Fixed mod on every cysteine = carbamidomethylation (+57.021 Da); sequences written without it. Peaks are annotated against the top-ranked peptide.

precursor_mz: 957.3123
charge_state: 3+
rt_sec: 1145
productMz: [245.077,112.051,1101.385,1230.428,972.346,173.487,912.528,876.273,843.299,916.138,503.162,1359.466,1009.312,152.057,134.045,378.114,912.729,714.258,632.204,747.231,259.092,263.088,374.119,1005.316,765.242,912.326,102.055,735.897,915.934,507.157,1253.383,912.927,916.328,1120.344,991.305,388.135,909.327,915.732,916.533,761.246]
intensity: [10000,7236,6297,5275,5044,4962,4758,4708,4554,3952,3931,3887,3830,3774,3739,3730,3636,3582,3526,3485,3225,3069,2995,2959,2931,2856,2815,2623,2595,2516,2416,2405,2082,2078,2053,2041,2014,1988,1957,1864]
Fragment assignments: 102.055 (imm(E)), 134.045 (y1), 245.077 (y2-H2O), 259.092 (int(EE)), 263.088 (y2), 374.119 (int(EDE)), 378.114 (y3), 388.135 (int(EEE)), 503.162 (int(EDEE)), 507.157 (y4), 714.258 (b6), 747.231 (y6-H2O), 765.242 (y6), 843.299 (b7), 876.273 (y7-H2O), 972.346 (b8), 991.305 (y8-H2O), 1009.312 (y8), 1101.385 (b9), 1120.344 (y9-H2O), 1230.428 (b10), 1253.383 (y10), 1359.466 (b11)
Proposed sequence: NEPEDEEEEEEEEDEDEEEEDED (prob. 0.99)
Mods: none | Formula: C109H152N24O67 | Bond coverage: 13 of 22 | Species: Homo sapiens | Neutral mass: 2868.915 Da | Termini: one end was not made by the enzyme | Stretches of unproven order: N1-E6, D14-E15, D16-E17

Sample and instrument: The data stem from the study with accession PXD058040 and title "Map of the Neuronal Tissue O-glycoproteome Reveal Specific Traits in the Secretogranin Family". Organism(s): Homo sapiens. Recorded for this sample: strain: SH-SY5Y; material: conditioned culture medium (secretome); genotype: wild type; medium: serum-free RPMI. Protein cleavage by trypsin. Instrument: Orbitrap Fusion (fragmentation by HCD).